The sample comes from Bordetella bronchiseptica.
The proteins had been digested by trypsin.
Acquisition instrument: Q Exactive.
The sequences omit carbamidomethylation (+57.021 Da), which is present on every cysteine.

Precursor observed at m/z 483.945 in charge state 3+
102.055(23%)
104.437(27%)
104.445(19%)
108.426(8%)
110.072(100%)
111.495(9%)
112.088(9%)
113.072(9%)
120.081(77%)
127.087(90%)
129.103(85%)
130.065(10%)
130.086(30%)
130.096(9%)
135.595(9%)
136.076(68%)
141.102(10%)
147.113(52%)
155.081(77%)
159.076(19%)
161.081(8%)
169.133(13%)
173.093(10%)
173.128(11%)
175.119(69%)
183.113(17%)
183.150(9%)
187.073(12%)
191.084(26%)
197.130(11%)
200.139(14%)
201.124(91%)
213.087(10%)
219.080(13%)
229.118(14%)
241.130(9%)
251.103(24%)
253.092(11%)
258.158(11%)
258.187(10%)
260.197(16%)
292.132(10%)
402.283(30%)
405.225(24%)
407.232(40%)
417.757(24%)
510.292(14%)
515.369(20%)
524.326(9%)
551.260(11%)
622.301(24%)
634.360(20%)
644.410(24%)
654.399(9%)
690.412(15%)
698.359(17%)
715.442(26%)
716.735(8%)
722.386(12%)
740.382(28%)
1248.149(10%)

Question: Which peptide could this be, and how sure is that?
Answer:
* NLHDAALAELVKR (99%)

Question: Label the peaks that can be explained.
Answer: 102.06 immonium E | 110.07 immonium H | 112.09 immonium R-NH3 | 175.12 y1 | 200.14 a2 | 258.19 y4++ | 402.28 y3 | 515.37 y4 | 551.26 b5 | 622.30 b6 | 644.41 y5 | 715.44 y6

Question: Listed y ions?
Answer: y1, y3, y4, y5 and y6.

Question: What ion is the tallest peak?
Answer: Ion: immonium H. m/z: 110.072. Corresponds to the immonium ion of histidine.

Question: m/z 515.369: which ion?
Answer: The ion at m/z 515.369 is y4, corresponding to the last 4 residues (LVKR), charge 1+.

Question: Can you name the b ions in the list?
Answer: b5 and b6.